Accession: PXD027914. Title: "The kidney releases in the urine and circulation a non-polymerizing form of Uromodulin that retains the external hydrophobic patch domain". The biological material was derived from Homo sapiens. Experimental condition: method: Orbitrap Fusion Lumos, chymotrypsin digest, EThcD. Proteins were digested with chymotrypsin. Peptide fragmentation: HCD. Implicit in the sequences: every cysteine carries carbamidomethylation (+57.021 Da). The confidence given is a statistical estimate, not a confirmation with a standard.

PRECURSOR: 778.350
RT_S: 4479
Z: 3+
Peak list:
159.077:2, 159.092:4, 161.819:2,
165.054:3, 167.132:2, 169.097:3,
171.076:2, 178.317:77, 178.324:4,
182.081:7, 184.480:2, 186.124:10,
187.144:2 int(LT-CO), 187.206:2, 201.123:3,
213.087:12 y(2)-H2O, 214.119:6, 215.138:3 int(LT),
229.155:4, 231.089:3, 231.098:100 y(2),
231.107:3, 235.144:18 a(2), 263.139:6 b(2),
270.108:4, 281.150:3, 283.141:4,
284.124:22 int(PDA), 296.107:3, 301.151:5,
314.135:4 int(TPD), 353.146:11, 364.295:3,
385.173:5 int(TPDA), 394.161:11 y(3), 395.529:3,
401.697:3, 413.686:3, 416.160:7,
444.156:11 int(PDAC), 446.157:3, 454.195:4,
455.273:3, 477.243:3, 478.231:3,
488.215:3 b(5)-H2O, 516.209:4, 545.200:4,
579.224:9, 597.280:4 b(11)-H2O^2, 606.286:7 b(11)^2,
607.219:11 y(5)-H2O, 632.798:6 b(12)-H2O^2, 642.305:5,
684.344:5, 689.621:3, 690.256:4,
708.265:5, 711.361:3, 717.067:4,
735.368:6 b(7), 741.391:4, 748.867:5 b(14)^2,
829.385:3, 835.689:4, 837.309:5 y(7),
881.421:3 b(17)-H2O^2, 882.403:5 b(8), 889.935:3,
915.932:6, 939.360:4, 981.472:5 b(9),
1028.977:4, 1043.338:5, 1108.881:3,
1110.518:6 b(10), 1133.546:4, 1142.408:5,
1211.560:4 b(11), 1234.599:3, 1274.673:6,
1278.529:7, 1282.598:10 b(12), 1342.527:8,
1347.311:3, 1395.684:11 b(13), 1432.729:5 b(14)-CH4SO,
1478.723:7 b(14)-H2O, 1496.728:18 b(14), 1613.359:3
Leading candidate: VYGGETKM[Oxidation]VETALTPDACYPD (99%)
Modifications: oxidation on M8 | Elemental formula: C100H153N23O37S2 | Intensity explained: 49% | From protein: Immunoglobulin J chain (JCHAIN, P01591) | Position in protein: 139-159 | Organism: Homo sapiens